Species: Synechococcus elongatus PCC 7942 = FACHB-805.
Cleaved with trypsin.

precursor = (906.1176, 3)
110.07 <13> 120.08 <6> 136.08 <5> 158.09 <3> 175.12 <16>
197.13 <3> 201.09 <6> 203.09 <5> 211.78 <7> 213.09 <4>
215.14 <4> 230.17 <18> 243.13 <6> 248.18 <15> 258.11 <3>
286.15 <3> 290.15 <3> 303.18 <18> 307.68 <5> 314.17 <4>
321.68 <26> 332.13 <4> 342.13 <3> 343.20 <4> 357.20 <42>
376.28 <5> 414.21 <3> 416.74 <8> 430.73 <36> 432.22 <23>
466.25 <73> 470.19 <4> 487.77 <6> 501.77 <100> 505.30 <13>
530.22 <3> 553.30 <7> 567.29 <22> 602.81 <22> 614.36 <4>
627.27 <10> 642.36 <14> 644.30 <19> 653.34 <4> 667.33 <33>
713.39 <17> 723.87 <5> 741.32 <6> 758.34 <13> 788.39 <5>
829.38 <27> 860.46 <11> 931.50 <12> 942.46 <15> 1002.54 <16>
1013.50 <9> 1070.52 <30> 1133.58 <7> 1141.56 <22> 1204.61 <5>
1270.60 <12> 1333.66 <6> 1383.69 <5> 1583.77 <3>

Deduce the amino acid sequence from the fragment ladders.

The uncharged mass of the precursor at m/z 906.1176 (3+) is 2715.331 Da.

y series | from C-terminus | start H2O + H+ (19.018):
y1 175.12: +156.10 = R
y2 303.18: +128.06 = Q
y3 432.22: +129.04 = E
y5 644.30: +212.08 = tentatively D + P, order unknown
y6 758.34: +114.04 = N
y7 829.38: +71.04 = A
y8 942.46: +113.08 = L/I
y9 1013.50: +71.04 = A
y10 1070.52: +57.02 = G
y11 1141.56: +71.04 = A
y12 1270.60: +129.04 = E
y13 1383.69: +113.09 = L/I
y15 1583.77: +200.08 = tentatively A + E, order unknown
The whole peptide (MH+) lies 1132.57 above the last y ion, matching an unread stretch

The b ions, taken from the N-terminus, build up from a proton (1.007):
b2 505.30: +504.29 = tentatively F + Q, after taking off the terminal +229.16, order unknown
b3 642.36: +137.06 = H
b4 713.39: +71.03 = A
b5 860.46: +147.07 = F
b6 931.50: +71.04 = A
b7 1002.54: +71.04 = A
b8 1133.58: +131.04 = M
b9 1204.61: +71.03 = A
b10 1333.66: +129.05 = E

Partial sequence: <504.29>HAFAAMAELEAGALAN<212.08>EQR. L = Leu or Ile.

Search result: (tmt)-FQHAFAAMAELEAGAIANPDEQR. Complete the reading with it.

504.29: (tmt)-FQ, 504.290 by calculation
212.08: PD, 212.080 by calculation
Its calculated mass is 2715.328 Da, and the precursor gives 2715.331.

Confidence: 99%
Peak assignments: y1+ (175.12), y2+ (303.18), y3+ (432.22), y5+ (644.30), y6+ (758.34), y7+ (829.38), y8+ (942.46), y9+ (1013.50), y10+ (1070.52), y11+ (1141.56), y12+ (1270.60), y13+ (1383.69), y15+ (1583.77), b2+ (505.30), b3+ (642.36), b3++ (321.68), b4+ (713.39), b4++ (357.20), b5+ (860.46), b5++ (430.73), b6+ (931.50), b6++ (466.25), b7+ (1002.54), b7++ (501.77), b8+ (1133.58), b8++ (567.29), b9+ (1204.61), b9++ (602.81), b10+ (1333.66), b10++ (667.33), b11++ (723.87), b12++ (788.39), y1-NH3+ (158.09), y2-NH3+ (286.15), y3-H2O+ (414.21), y4-NH3+ (530.22), y5-NH3+ (627.27), y6-NH3+ (741.32), a3+ (614.36), internal AE (201.09), internal AM (203.09), internal PD (213.09), internal EL-CO (215.14), internal EL (243.13), internal EQ (258.11), internal AFA (290.15), internal AEL (314.17), internal MAE (332.13), internal PDE (342.13), internal PDEQ (470.19), Imm-H (110.07), Imm-F (120.08), tag ion (230.17)